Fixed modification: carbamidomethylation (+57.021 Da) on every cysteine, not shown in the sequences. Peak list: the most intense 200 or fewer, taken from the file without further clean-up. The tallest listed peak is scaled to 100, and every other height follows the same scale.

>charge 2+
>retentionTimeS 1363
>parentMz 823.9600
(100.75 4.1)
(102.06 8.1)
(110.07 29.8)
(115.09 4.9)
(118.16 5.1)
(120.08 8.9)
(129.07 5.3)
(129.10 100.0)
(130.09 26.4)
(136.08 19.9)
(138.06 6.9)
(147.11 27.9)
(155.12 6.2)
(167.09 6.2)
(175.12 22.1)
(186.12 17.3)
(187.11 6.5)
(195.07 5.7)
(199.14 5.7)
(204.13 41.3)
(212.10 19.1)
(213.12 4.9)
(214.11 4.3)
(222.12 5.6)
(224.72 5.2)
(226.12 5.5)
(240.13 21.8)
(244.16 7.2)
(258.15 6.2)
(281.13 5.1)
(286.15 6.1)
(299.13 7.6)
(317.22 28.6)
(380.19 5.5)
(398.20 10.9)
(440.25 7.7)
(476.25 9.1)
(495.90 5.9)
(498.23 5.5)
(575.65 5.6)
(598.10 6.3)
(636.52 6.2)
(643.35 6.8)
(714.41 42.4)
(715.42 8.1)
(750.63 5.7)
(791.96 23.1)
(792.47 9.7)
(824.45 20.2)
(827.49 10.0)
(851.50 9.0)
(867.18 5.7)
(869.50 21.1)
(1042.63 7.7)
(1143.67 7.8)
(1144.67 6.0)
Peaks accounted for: 147.11 (y(1)); 204.13 (y(2)); 317.22 (y(3)); 714.41 (y(7)); 827.49 (y(8)); 1042.63 (y(10)); 1143.67 (y(11)); 258.15 (b(2)); 129.10 (y(1)-H2O); 130.09 (y(1)-NH3); 186.12 (y(2)-H2O); 187.11 (y(2)-NH3); 240.13 (b(2)-H2O); 440.25 (b(4)-CH4SO); 791.96 (p-CH4SO++); 281.13 (internal-PNS-H2O); 299.13 (internal-PNS); 398.20 (internal-PNSV); 102.06 (imm(E)); 715.42 (y(7) isotope); 1144.67 (y(11) isotope)
Candidate: KEM[+15.9949]VTSKLPNSVLGK
How sure: secure, 99%
Mods: oxidation on M3
Elemental formula: C71H127N19O23S
Error: -1.1 ppm
Share of listed intensity explained: 57%
Taxon: Homo sapiens
Precursor neutral mass: 1645.905 Da
Residues the ladder does not order: K1-E2, M3-V4, S6-K7, P9-V12

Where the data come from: Sample origin: Homo sapiens. Conditions of this sample: strain: HUVEC (primary human umbilical vein endothelial cells); material: endothelial cells; treatment: interleukin 1-beta; extract: cytoplasmic fraction; method: Q Exactive, data-dependent acquisition, label-free. Proteins were cut into peptides with trypsin. Ions fragmented via HCD.